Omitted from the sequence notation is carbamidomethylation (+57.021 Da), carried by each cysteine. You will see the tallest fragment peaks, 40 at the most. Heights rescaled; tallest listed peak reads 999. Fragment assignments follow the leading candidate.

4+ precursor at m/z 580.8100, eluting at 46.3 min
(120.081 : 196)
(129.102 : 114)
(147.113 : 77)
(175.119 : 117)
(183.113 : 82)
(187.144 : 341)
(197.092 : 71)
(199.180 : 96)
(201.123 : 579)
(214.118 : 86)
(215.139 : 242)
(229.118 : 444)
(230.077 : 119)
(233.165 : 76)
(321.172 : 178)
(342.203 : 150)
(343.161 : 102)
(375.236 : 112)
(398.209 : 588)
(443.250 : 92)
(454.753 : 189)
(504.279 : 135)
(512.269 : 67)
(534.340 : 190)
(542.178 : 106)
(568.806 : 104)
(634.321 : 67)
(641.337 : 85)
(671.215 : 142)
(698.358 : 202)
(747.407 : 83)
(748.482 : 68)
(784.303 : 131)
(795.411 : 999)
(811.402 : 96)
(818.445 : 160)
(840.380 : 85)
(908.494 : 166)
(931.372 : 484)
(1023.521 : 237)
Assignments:
175.12  y(1) +R
375.24  y(3) +SL
504.28  y(4) +E
641.34  y(5) +H
321.17  y(5)^2
698.36  y(6) +G
795.41  y(7) +P
398.21  y(7)^2
908.49  y(8) +L
454.75  y(8)^2
1023.52  y(9) +D
512.27  y(9)^2
568.81  y(10)^2 +I
214.12  b(2) +VN
197.09  b(2)-NH3
183.11  internal SL-H2O
187.14  internal LT-CO
201.12  internal SL
215.14  internal LT
229.12  internal ID
342.20  internal LID
443.25  internal TLID
Candidate: VNNNRGNSLTLIDLPGHESLR at M+1, probable, 85%
PTMs: none
Organism: Homo sapiens
Order not fixed by the main ion series: V1-N2, N3-L11, S19-L20

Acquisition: The sample originates from Homo sapiens. The protease here was trypsin. Ion dissociation was performed by HCD.